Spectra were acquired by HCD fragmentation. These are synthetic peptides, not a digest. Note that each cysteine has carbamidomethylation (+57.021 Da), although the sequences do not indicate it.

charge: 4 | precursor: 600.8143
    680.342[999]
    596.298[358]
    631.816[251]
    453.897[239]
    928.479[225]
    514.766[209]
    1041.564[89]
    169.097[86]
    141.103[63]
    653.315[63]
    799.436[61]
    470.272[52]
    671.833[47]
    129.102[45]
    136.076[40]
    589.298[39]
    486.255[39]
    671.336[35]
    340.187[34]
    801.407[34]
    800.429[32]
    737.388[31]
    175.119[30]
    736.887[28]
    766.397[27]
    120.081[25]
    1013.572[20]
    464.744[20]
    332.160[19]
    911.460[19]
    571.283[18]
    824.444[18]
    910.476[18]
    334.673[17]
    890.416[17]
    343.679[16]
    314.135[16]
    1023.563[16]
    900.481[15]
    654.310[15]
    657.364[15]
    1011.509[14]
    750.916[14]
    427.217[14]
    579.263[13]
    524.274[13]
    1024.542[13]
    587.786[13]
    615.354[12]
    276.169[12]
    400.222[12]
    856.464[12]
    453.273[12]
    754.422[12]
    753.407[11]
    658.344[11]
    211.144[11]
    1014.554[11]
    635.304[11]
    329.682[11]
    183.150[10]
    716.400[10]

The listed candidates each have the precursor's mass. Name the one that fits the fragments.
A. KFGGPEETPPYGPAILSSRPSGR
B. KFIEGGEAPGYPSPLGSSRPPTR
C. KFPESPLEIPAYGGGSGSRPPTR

C, i.e. KFPESPLEIPAYGGGSGSRPPTR.

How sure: 99%
Peaks accounted for:
- 175.119: y1
- 470.272: y4
- 486.255: y10(2+)
- 514.766: y11(2+)
- 596.298: y12(2+)
- 631.816: y13(2+)
- 680.342: y14(2+)
- 453.897: y14(3+)
- 736.887: y15(2+)
- 801.407: y16(2+)
- 276.169: b2
- 589.298: b5
- 343.679: b6(2+)
- 799.436: b7
- 400.222: b7(2+)
- 928.479: b8
- 464.744: b8(2+)
- 1041.564: b9
- 753.407: y7-NH3
- 587.786: y12-NH3(2+)
- 671.336: y14-H2O(2+)
- 671.833: y14-NH3(2+)
- 571.283: b5-H2O
- 334.673: b6-H2O(2+)
- 910.476: b8-H2O
- 911.460: b8-NH3
- 1024.542: b9-NH3
- 900.481: a8
- 1013.572: a9
- 141.103: int(PA-CO)
- 169.097: int(PA)
- 183.150: int(PL-CO)
- 211.144: int(PL)
- 314.135: int(PES)
- 332.160: int(PAY)
- 340.187: int(PLE)
- 427.217: int(ESPL)
- 453.273: int(PLEI)
- 524.274: int(PESPL)
- 653.315: int(PESPLE)
- 120.081: immonium F
- 136.076: immonium Y
- 737.388: y15(2+) isotope